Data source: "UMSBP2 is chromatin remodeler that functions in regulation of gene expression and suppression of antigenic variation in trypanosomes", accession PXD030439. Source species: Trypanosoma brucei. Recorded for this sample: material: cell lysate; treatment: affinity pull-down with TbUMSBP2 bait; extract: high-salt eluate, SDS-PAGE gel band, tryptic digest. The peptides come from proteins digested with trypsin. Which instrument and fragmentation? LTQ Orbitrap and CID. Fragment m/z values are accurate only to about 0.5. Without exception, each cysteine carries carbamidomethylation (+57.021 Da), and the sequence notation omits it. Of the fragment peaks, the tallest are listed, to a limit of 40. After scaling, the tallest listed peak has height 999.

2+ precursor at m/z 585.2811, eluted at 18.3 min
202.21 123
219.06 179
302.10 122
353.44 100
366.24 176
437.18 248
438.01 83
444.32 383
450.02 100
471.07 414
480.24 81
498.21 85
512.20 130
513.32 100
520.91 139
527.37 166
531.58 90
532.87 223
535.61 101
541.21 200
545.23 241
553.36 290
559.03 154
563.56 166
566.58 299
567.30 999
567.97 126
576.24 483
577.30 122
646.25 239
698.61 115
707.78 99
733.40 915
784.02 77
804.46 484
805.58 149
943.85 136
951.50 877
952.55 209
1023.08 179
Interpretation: AM[+15.9949]FASTTPAEK (0.99)
Error: +3.6 ppm; Share of listed intensity explained: 50%; Neutral mass: 1168.548 Da; Order not shown by the fragments: A1-M2, P8-K11
Peak annotations:
b2: 219.06
b3: 366.24
b4: 437.18
b4 iso1: 438.01
y4: 444.32
y5-18: 527.37
y5: 545.23
p-18^2+: 576.24
y6: 646.25
y7: 733.40
y8: 804.46
y8 iso1: 805.58
y9: 951.50
y9 iso1: 952.55